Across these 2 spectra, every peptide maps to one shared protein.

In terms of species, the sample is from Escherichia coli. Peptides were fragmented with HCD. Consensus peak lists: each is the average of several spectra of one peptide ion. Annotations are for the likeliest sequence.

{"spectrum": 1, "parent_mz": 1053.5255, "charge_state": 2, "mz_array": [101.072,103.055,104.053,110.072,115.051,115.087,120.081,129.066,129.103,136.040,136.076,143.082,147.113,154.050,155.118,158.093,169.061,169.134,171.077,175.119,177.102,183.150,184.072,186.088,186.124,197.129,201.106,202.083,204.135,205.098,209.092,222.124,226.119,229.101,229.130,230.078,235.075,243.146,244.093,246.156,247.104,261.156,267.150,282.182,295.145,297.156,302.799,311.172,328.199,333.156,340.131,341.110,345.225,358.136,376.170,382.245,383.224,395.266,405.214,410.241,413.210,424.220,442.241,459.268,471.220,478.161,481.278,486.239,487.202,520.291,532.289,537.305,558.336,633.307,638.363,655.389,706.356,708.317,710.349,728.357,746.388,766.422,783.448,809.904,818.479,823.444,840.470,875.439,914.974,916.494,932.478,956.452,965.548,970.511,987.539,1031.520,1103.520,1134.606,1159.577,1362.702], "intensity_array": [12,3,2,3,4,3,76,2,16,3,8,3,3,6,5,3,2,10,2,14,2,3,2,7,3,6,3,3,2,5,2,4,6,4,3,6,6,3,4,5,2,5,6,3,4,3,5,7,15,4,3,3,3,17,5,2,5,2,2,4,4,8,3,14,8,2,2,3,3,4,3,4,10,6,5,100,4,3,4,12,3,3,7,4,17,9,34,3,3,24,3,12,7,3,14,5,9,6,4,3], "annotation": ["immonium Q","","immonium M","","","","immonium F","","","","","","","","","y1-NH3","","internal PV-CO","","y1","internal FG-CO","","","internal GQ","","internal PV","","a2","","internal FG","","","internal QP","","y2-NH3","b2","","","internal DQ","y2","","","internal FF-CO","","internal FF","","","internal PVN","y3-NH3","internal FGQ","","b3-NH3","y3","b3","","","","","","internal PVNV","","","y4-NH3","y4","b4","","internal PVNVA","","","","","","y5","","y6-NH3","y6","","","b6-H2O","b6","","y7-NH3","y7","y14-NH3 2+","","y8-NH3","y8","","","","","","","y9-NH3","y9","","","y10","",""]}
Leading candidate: NDQLKEPM[Oxidation]FFGQPVNVAR
Certainty: firm, 99%

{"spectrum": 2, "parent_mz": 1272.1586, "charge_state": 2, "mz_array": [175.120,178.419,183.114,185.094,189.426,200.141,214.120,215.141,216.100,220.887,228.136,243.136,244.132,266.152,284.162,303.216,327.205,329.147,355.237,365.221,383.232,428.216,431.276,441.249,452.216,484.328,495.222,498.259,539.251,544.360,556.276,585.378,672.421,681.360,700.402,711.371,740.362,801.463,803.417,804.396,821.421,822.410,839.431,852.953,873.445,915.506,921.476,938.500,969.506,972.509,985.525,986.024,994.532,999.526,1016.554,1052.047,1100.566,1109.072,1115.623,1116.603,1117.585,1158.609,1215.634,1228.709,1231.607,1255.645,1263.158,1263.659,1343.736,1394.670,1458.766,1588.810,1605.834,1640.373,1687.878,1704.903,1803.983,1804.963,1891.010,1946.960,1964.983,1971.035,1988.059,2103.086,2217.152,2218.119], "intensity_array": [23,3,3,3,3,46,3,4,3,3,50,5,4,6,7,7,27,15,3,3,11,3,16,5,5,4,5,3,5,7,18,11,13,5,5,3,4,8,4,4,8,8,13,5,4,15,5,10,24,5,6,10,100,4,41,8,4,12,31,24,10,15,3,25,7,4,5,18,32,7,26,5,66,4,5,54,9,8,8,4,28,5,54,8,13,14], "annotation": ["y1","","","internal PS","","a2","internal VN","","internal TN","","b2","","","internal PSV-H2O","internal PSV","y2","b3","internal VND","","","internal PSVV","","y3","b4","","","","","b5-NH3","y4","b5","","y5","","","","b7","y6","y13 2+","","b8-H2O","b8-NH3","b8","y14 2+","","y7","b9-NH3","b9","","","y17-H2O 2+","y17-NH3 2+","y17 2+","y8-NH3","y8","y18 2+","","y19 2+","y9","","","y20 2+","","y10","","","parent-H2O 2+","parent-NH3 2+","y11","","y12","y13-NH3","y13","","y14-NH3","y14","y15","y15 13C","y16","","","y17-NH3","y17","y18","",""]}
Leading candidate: NIVNDPSVVFDDIVTNEQIQKR
Certainty: firm, 99%

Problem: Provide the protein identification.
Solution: Ribonucleoside-diphosphate reductase 1 subunit beta (nrdB, P69924).

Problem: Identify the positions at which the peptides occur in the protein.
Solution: NDQLKEPMFFGQPVNVAR (11-28), NIVNDPSVVFDDIVTNEQIQKR (129-150).

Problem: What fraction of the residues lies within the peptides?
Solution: They account for 40 of the protein's 376 residues (11%).